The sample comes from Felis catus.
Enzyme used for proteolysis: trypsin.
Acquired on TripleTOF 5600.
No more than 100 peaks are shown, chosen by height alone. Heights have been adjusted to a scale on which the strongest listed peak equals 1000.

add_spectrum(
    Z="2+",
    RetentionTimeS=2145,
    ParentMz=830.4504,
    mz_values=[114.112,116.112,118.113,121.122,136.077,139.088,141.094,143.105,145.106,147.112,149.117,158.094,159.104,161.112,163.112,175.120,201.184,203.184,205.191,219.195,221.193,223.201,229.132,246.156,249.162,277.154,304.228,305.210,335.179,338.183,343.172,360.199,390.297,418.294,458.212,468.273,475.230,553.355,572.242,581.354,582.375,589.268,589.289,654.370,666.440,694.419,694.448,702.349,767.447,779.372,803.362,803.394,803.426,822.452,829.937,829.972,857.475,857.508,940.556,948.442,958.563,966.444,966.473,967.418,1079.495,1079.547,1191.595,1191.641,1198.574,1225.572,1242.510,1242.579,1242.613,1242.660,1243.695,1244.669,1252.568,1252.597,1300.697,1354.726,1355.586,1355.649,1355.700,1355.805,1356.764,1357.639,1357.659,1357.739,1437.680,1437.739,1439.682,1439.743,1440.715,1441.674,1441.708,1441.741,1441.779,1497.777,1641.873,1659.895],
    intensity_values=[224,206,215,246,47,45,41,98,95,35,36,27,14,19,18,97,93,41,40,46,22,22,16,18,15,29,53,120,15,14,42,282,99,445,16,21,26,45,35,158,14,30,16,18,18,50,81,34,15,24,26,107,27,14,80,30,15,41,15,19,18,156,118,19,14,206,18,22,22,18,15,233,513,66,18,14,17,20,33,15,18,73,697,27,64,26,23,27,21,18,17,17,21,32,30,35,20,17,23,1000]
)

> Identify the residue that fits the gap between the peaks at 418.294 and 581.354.
The spacing comes out at 163.060. That corresponds to tyrosine (Y), residue mass 163.063.

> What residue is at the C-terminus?
R, arginine.

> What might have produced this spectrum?
(+304.21)-IYLYTLNDNAR
Reliability: firm

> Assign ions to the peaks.
175.120 -> y(1)+ +R | 246.156 -> y(2)+ +A | 360.199 -> y(3)+ +N | 475.230 -> y(4)+ +D | 589.268 -> y(5)+ +N | 702.349 -> y(6)+ +L | 803.394 -> y(7)+ +T | 966.473 -> y(8)+ +Y | 1079.547 -> y(9)+ +L | 1242.613 -> y(10)+ +Y | 418.294 -> b(1)+ +(+304.21)-I | 581.354 -> b(2)+ +Y | 694.448 -> b(3)+ +L | 857.508 -> b(4)+ +Y | 958.563 -> b(5)+ +T | 1300.697 -> b(8)+ +LND | 158.094 -> y(1)-NH3+ | 229.132 -> y(2)-NH3+ | 343.172 -> y(3)-NH3+ | 572.242 -> y(5)-NH3+ | 948.442 -> y(8)-H2O+ | 1225.572 -> y(10)-NH3+ | 940.556 -> b(5)-H2O+ | 390.297 -> a(1)+ | 553.355 -> a(2)+ | 666.440 -> a(3)+ | 1659.895 -> p+ | 136.077 -> imm. Y | 305.210 -> tag ion | 114.112 -> reporter | 116.112 -> reporter | 118.113 -> reporter | 121.122 -> reporter

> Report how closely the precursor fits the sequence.
Using the theoretical m/z of 830.4540, one obtains an error of -4.4 ppm.

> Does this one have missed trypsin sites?
No.

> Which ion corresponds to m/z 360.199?
m/z 360.199 represents y(3)+, namely the last 3 residues (NAR), charge 1+.

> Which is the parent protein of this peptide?
Fibronectin (FN1, A0ABI7ZUC0), residues 1972 to 1982.